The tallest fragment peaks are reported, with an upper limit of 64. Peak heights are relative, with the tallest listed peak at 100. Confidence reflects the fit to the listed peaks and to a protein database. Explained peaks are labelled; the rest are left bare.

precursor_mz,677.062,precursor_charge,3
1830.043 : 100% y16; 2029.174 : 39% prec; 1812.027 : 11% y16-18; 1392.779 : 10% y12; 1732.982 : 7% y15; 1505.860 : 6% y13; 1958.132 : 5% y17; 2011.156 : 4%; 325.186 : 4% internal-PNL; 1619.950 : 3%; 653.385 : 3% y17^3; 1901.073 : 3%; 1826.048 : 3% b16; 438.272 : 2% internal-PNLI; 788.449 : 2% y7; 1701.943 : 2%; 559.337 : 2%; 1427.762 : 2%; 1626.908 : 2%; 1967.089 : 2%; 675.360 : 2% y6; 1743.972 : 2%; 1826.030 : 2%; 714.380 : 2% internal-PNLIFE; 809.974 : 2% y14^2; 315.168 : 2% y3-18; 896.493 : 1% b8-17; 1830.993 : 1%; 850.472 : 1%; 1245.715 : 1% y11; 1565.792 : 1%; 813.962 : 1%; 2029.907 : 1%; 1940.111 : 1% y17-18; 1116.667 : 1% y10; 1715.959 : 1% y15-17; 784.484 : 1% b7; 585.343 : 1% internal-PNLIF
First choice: AKPNLIFESIKIDKVEGK (0.99)
Modified residues: none; Molecular formula: C93H157N23O27; Share of listed intensity explained: 87%; Measured neutral mass: 2028.164 Da

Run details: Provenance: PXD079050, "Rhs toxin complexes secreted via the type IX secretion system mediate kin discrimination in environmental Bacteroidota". Organism(s): Chryseobacterium nematophagum. Conditions of this sample: material: culture supernatant (secreted proteins); time: overnight culture; extract: TCA precipitation. Protein digestion was performed with trypsin. Analysis was carried out on timsTOF HT.